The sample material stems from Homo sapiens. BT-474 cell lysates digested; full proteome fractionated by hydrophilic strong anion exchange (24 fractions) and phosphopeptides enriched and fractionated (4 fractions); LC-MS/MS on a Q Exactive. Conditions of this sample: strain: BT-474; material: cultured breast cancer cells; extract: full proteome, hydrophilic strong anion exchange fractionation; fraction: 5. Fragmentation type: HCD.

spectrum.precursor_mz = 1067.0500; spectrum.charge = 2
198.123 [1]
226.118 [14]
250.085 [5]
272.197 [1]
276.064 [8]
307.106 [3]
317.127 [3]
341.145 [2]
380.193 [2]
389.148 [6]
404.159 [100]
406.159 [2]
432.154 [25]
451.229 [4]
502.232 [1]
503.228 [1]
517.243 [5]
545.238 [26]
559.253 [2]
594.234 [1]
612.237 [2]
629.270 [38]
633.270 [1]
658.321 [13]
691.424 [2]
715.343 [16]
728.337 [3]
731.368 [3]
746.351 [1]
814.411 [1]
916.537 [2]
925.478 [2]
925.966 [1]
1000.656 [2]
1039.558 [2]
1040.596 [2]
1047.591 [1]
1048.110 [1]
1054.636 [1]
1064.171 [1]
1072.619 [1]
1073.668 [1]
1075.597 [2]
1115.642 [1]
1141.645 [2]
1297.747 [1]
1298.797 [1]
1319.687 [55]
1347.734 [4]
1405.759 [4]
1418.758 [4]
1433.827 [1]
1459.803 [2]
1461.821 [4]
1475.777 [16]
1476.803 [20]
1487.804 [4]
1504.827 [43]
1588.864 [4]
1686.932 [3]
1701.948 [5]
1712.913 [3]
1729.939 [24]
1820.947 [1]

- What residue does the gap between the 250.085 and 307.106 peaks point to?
  gap=57.021; residue=glycine (G); residue mass=57.021

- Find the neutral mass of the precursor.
  2132.085 Da, found by subtracting 1.00728 from the m/z and multiplying the difference by 2.

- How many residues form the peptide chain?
  A total of 19 residues.

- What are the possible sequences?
  (+43.01)-LC(+57.02)DLLGVPRPQLVPQPGAC(+57.02) [very strong, 99%]

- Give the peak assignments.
  250.09 is y2, 307.11 is y3, 404.16 is y4, 629.27 is y6, 728.34 is y7, 1319.69 is y12, 1418.76 is y13, 1475.78 is y14, 1588.86 is y15, 1701.95 is y16, 317.13 is b2, 432.15 is b3, 545.24 is b4, 658.32 is b5, 715.34 is b6, 814.41 is b7, 1405.76 is b12, 1504.83 is b13, 1729.94 is b15, 612.24 is y6-17, 1487.80 is b13-17, 1712.91 is b15-17, 517.24 is a4, 198.12 is int. PQ-28, 226.12 is int. PQ, 276.06 is int. C(+57.02)D, 380.19 is int. PQPG, 389.15 is int. C(+57.02)DL, 451.23 is int. PQPGA, 502.23 is int. C(+57.02)DLL, 691.42 is int. PRPQLV

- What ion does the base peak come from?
  The annotation at m/z 404.159 is y4, which stands for the last 4 residues (PGAC), charge 1+.

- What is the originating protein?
  Tubulin-specific chaperone D (TBCD, Q9BTW9), residues 1174 to 1192.

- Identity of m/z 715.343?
  The peak at m/z 715.343 is assigned to b6, which represents the first 6 residues (LCDLLG), charge 1+.